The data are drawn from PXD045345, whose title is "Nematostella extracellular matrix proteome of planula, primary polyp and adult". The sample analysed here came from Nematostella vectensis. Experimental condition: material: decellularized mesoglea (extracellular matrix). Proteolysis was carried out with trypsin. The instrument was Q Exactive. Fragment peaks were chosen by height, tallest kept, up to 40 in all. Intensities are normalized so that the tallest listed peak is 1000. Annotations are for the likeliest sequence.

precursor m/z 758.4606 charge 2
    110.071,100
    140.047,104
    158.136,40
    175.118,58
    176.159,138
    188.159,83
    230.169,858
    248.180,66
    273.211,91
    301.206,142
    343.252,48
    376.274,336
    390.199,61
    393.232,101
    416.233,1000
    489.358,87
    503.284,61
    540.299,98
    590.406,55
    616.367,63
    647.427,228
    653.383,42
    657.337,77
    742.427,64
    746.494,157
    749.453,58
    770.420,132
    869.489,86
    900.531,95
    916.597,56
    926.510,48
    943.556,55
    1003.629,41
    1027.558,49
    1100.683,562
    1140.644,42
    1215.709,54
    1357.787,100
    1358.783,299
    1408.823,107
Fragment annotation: 416.233 b2, 230.169 cleaved tag, 1100.683 y9, 376.274 y1, 647.427 y4, 746.494 y5, 301.206 b1, 770.420 b6, 273.211 a1, 489.358 y2, 869.489 b7, 657.337 b5, 742.427 a6, 749.453 precursor-H2O++, 916.597 y7, 590.406 y3, 1215.709 y10, 1027.558 b9, 926.510 b8, 1140.644 b10, 1003.629 y8
Best candidate: (tmt)-ADPSGIVGTLK(tmt) [99%]
Mods: a TMT 6/10/11-plex tag on the N-terminus and a TMT 6/10/11-plex tag on K11; Chemical formula: C62[13C]8H120N14[15N]2O20; Calculated monoisotopic mass: 1514.9074 Da; Bonds covered: 10 of 10; Protein match: General transcription factor IIF subunit 2 (NEMVEDRAFT_v1g119986, A7SIX2); Protein positions: 31-41; Organism: Nematostella vectensis; Precursor neutral mass: 1514.907 Da